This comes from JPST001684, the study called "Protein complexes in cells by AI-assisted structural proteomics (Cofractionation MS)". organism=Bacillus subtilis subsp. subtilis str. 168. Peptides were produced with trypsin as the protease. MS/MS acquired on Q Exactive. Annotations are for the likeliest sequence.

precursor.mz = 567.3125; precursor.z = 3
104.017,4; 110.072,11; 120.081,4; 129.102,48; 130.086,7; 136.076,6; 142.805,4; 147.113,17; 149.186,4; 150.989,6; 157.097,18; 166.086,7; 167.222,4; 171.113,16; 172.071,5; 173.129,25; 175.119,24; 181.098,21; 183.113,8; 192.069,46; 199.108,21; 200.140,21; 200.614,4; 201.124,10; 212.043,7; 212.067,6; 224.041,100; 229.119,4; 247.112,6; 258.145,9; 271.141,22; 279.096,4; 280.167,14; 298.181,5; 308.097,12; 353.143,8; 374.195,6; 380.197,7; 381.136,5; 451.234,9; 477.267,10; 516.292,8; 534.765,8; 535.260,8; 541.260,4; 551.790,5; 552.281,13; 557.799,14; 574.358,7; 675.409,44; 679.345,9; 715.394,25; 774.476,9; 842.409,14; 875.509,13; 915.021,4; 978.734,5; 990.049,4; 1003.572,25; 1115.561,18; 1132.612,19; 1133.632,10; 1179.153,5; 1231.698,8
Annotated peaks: 147.113 -> y1 | 574.358 -> y5 | 675.409 -> y6 | 774.476 -> y7 | 875.509 -> y8 | 1003.572 -> y10 | 1132.612 -> y11 | 1231.698 -> y12 | 715.394 -> y14^2+ | 477.267 -> y14^3+ | 157.097 -> b2 | 271.141 -> b3 | 130.086 -> y1-NH3 | 258.145 -> y2-H2O | 557.799 -> y11-H2O^2+ | 451.234 -> b5-H2O | 679.345 -> b7-H2O | 129.102 -> a2
Candidates, best first:
#1 VGNPTVEGATVTAKVEK	high
Modified residues: none; Formula: C73H126N20O26; Calculated monoisotopic mass: 1698.9152 Da; Bonds covered: 10 of 16; Source protein: Large ribosomal subunit protein bL21 (rplU, P26908); Protein's organism: Bacillus subtilis; Observed mass: 1698.916 Da